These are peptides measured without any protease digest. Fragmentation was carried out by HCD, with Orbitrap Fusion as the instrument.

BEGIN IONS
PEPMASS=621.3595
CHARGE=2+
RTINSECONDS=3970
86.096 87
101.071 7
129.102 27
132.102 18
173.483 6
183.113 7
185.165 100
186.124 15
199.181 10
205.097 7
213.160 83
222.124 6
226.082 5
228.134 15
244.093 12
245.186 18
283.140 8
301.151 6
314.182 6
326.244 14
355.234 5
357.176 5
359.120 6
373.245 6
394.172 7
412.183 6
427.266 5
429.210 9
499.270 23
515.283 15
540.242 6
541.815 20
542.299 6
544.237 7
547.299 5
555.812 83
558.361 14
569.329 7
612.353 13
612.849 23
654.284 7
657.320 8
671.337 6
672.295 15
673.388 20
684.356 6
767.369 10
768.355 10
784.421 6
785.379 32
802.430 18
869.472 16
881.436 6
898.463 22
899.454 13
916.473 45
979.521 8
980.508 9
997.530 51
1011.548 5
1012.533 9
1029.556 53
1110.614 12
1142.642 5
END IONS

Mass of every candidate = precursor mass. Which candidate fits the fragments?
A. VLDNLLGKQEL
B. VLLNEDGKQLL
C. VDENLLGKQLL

Pick B, VLLNEDGKQLL. Count the b and y ions that match: 8 for A, 19 for B and 11 for C.

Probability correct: 0.99
Annotated peaks: 132.102 y1 +L, 245.186 y2 +L, 373.245 y3 +Q, 558.361 y5 +GK, 673.388 y6 +D, 802.430 y7 +E, 916.473 y8 +N, 1029.556 y9 +L, 515.283 y9 2+, 1142.642 y10 +L, 213.160 b2 +VL, 326.244 b3 +L, 569.329 b5 +NE, 684.356 b6 +D, 869.472 b8 +GK, 997.530 b9 +Q, 499.270 b9 2+, 1110.614 b10 +L, 555.812 b10 2+, 355.234 y3-H2O, 784.421 y7-H2O, 898.463 y8-H2O, 899.454 y8-NH3, 1011.548 y9-H2O, 1012.533 y9-NH3, 979.521 b9-H2O, 980.508 b9-NH3, 547.299 b10-NH3 2+, 185.165 a2, 612.353 precursor-H2O 2+, 612.849 precursor-NH3 2+, 186.124 int. GK, 226.082 int. NE-H2O, 228.134 int. LN, 244.093 int. NE, 301.151 int. DGK, 314.182 int. GKQ, 357.176 int. LNE, 359.120 int. NED, 427.266 int. GKQL, 429.210 int. DGKQ, 86.096 imm(L/I), 101.071 imm(Q)